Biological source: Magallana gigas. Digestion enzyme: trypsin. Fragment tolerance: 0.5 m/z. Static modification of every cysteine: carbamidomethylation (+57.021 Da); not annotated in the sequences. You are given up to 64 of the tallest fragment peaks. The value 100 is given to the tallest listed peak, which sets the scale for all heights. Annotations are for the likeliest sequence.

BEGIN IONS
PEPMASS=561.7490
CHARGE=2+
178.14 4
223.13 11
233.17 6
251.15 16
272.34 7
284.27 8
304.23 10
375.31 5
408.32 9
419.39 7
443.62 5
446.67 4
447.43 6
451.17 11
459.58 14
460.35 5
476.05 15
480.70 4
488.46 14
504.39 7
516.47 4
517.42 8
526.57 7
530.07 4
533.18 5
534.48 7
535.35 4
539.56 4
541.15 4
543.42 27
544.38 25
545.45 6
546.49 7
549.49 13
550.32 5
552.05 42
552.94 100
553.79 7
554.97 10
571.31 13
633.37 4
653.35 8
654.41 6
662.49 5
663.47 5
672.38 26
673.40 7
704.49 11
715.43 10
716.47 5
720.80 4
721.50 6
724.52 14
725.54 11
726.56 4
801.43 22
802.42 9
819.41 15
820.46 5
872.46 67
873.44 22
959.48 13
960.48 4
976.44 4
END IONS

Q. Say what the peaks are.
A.
ion	m/z
a2	223.13
b2-H2O	233.17
b2	251.15
y3-NH3 or b3-H2O	304.23
y4	408.32
b4	451.17
precursor-H2O(2+)	552.94
y5	571.31
y6	672.38
y6+i	673.40
b6	715.43
b6+i	716.47
y7	801.43
b7	802.42
y8	872.46
y8+i	873.44
y9	959.48
y9+i	960.48
b9	976.44

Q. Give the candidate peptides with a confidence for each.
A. YSAETYSSSK 0.99

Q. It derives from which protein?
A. VWFD domain-containing protein (A0A8W8NV44), residues 1914 to 1923; the same sequence is also encoded elsewhere (other genes: 2).

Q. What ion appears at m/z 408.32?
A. m/z 408.32 is assigned as y4, that is, the last 4 residues (SSSK), charge 1+.

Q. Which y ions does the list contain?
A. y4, y5, y6, y7, y8 and y9.